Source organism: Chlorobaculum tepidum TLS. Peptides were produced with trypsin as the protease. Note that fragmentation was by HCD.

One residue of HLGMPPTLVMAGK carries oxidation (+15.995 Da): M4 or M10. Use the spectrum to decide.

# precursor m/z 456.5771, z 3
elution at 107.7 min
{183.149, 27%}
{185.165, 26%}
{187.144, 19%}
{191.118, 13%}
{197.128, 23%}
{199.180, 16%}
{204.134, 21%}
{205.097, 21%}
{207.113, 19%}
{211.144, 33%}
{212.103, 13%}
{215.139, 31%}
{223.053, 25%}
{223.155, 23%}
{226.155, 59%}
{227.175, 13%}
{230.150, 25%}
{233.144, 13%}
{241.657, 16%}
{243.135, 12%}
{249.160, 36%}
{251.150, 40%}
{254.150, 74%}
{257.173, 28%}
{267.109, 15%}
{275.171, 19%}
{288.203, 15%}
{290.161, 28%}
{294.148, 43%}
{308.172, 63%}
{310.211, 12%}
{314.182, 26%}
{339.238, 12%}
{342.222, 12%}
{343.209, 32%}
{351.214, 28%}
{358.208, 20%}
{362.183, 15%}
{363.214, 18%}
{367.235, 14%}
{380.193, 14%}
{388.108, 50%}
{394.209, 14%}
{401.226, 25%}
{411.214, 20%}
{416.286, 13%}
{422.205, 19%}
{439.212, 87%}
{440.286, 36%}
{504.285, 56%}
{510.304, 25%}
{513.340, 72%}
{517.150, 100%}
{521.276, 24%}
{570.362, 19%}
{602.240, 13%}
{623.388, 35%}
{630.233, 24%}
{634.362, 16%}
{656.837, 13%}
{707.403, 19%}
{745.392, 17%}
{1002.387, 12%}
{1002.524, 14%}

M10 carries the modification: HLGMPPTLVM(+15.99)AGK. Judged by y4+ at 422.205, b4+ at 439.212 and y5+ at 521.276, the fit is to M10 and not to M4.

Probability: 99%
Ion assignments: 439.21 b4+, 308.17 b3+, 251.15 b2+, 290.16 b3-H2O+, 521.28 y5+, 223.16 a2+, 204.13 y2+, 358.21 y4-CH4SO+, 422.21 y4+, 570.36 y6-CH4SO+, 275.17 y3+, 634.36 y6+